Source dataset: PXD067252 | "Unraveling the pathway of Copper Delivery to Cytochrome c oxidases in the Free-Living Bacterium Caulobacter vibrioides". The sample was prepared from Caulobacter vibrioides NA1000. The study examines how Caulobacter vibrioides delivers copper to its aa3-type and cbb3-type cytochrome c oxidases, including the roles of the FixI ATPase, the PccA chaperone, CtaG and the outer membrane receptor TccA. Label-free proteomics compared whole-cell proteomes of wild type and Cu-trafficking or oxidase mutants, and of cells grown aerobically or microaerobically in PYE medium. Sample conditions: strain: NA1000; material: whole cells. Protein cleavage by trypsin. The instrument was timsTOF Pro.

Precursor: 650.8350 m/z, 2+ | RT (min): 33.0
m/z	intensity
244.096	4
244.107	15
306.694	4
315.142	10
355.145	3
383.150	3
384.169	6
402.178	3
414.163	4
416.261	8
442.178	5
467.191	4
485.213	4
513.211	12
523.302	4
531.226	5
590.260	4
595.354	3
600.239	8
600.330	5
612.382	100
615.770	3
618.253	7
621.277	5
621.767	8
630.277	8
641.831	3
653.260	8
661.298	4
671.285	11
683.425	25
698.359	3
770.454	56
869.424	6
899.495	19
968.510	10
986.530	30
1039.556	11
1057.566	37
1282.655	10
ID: GWASESAPVGALR (99%)
Modified residues: none
Elemental formula: C57H89N17O18
Theoretical neutral mass: 1299.6571 Da
Error: -1.3 ppm
Intensity explained: 81%
Bond coverage: 7 of 12
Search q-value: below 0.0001
Order not fixed by the main ion series: G1-W2, P8-V9, G10-R13
Identified fragments:
244.096	4	?
244.107	15	b2
306.694	4	y6(2+)
315.142	10	b3
355.145	3	?
383.150	3	?
384.169	6	b4-H2O
402.178	3	b4
414.163	4	?
416.261	8	y4
442.178	5	?
467.191	4	?
485.213	4	?
513.211	12	b5-H2O
523.302	4	?
531.226	5	b5
590.260	4	a6
595.354	3	y6-NH3
600.239	8	b6-H2O
600.330	5	?
612.382	100	y6
615.770	3	?
618.253	7	b6
621.277	5	?
621.767	8	?
630.277	8	?
641.831	3	prec-H2O(2+)
653.260	8	?
661.298	4	?
671.285	11	b7-H2O
683.425	25	y7
698.359	3	?
770.454	56	y8
869.424	6	?
899.495	19	y9
968.510	10	y10-H2O
986.530	30	y10
1039.556	11	y11-H2O
1057.566	37	y11
1282.655	10	?